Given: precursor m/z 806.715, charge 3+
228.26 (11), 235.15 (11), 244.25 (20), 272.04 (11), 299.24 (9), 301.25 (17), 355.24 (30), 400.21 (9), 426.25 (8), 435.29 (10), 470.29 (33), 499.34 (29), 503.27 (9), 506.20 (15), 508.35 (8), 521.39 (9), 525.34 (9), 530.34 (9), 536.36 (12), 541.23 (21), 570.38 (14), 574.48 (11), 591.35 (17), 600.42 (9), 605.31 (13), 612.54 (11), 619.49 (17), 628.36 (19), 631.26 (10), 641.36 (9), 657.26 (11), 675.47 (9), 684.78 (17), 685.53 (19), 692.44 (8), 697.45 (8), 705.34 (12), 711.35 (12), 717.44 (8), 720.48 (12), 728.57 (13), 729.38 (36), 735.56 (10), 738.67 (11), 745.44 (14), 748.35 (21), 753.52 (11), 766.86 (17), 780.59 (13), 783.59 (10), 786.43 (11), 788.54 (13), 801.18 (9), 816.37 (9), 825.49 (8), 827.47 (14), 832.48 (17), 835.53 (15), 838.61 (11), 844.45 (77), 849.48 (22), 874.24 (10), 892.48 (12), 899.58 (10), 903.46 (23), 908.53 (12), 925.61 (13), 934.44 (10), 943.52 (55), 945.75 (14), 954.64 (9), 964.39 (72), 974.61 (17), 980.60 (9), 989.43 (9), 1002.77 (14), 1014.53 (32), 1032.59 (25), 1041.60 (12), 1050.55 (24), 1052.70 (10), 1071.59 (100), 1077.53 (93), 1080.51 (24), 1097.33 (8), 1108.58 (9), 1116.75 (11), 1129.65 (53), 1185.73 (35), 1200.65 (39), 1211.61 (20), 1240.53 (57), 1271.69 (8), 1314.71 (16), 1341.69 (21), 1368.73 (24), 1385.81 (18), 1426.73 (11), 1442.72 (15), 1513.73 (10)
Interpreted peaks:
* 244.25 = y2 +PK
* 470.29 = y4 +PE
* 541.23 = y5 +A
* 628.36 = y6 +S
* 729.38 = y7 +T
* 844.45 = y8 +D
* 943.52 = y9 +V
* 1014.53 = y10 +A
* 1129.65 = y11 +D
* 1200.65 = y12 +A
* 1271.69 = y13 +A
* 1368.73 = y14 +P
* 684.78 = y14++
* 728.57 = y15++ +S
* 235.15 = b2 +AY
* 435.29 = b4 +AE
* 506.20 = b5 +A
* 748.35 = b7 +LE
* 835.53 = b8 +S
* 892.48 = b9 +G
* 1050.55 = b11 +AS
* 574.48 = b12++ +P
* 738.67 = b16++
* 355.24 = y3-H2O
* 591.35 = a6
Sequence: AYAEALESGASPAADAVDTSAPEPK
Confidence: 0.99
Modifications: none
Calculated monoisotopic mass: 2417.1234 Da
Explained intensity: 34%
Cleavages seen: 19 of 24
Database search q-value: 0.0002
Precursor neutral mass: 2417.123 Da
Residues the ladder does not order: A1-Y2, A3-E4, L6-E7, P22-E23, P24-K25

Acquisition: The sample: run type: fraction series; organism: Candidatus Nanohaloarchaeum antarcticus with Halorubrum lacusprofundi (enrichment co-culture); material: cells (whole cell protein extract); extract: SDS-PAGE gel slice, in-gel trypsin digest; fraction: gel slice 95-175 kDa. Enzyme: trypsin. The data come from Orbitrap Fusion Lumos. Fragment tolerance: 0.5 m/z.